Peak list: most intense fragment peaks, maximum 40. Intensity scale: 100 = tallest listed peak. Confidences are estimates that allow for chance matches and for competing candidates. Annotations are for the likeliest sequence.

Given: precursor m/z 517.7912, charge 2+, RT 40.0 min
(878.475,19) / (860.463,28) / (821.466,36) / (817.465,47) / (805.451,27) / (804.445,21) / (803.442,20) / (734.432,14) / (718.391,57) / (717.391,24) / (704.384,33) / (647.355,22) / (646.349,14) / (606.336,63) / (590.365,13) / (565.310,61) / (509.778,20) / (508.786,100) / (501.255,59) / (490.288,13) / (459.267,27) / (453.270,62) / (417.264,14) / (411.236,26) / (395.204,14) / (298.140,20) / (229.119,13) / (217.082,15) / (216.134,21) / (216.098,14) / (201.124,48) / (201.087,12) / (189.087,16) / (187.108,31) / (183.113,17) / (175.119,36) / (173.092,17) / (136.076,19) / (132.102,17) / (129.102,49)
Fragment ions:
y1	175.119
y3	395.204
y5	565.310
y8^2	453.270
b2	201.087
b7	803.442
b8	860.463
y6-NH3	704.384
y7-NH3	817.465
a2	173.092
prec-H2O^2	508.786
Imm-Y	136.076
Likeliest peptide: EALRGLYGR, 0.99
Modifications: none
Calculated monoisotopic mass: 1033.5669 Da
Cleavages seen: 6 of 8
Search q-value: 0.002
Protein: Ketohexokinase (KHK, P50053)
Protein positions: 206-214
Protein's organism: Homo sapiens
Residues the ladder does not order: L3-R4, G5-L6

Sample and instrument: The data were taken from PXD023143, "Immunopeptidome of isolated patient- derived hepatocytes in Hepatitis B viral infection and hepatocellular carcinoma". The sample under study is from Homo sapiens. Recorded for this sample: extract: HLA-I bound peptides (immunoprecipitation). Prep note: protease digestion skipped. Instrument used: Orbitrap Fusion Lumos. Fragmentation used: HCD.